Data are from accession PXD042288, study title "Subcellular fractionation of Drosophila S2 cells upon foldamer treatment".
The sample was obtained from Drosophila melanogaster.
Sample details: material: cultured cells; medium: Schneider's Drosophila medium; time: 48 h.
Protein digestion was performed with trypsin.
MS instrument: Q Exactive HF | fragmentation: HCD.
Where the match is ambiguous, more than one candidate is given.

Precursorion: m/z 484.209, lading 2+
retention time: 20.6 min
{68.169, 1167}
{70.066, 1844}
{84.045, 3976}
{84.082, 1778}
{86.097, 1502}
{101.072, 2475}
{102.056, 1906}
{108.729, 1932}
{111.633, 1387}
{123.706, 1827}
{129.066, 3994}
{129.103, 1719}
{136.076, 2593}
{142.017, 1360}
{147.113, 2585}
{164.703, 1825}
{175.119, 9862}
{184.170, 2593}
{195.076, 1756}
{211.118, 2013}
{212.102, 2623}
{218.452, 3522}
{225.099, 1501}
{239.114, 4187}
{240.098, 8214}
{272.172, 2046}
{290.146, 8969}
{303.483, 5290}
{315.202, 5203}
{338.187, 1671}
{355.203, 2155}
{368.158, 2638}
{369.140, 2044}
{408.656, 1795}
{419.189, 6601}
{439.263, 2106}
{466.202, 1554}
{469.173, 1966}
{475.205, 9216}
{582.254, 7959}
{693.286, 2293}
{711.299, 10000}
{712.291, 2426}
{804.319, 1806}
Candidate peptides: {"QQEYEDR": "99%"}
Mods: none; Calculated mass: 966.4043 Da; Matched intensity: 56%; Cleavages seen: 5 of 6; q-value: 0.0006; Observed mass: 966.403 Da
Fragment matches:
{68.169, 1167} [unknown]
{70.066, 1844} [unknown]
{84.045, 3976} [immonium E-H2O]
{84.082, 1778} [unknown]
{86.097, 1502} [unknown]
{101.072, 2475} [a1]
{102.056, 1906} [immonium E]
{108.729, 1932} [unknown]
{111.633, 1387} [unknown]
{123.706, 1827} [unknown]
{129.066, 3994} [unknown]
{129.103, 1719} [unknown]
{136.076, 2593} [immonium Y]
{142.017, 1360} [unknown]
{147.113, 2585} [unknown]
{164.703, 1825} [unknown]
{175.119, 9862} [y1]
{184.170, 2593} [unknown]
{195.076, 1756} [unknown]
{211.118, 2013} [unknown]
{212.102, 2623} [unknown]
{218.452, 3522} [unknown]
{225.099, 1501} [unknown]
{239.114, 4187} [b2-H2O]
{240.098, 8214} [b2-NH3]
{272.172, 2046} [unknown]
{290.146, 8969} [y2]
{303.483, 5290} [unknown]
{315.202, 5203} [unknown]
{338.187, 1671} [unknown]
{355.203, 2155} [unknown]
{368.158, 2638} [b3-H2O]
{369.140, 2044} [b3-NH3]
{408.656, 1795} [unknown]
{419.189, 6601} [y3]
{439.263, 2106} [unknown]
{466.202, 1554} [unknown]
{469.173, 1966} [unknown]
{475.205, 9216} [precursor-H2O++]
{582.254, 7959} [y4]
{693.286, 2293} [y5-H2O]
{711.299, 10000} [y5]
{712.291, 2426} [unknown]
{804.319, 1806} [unknown]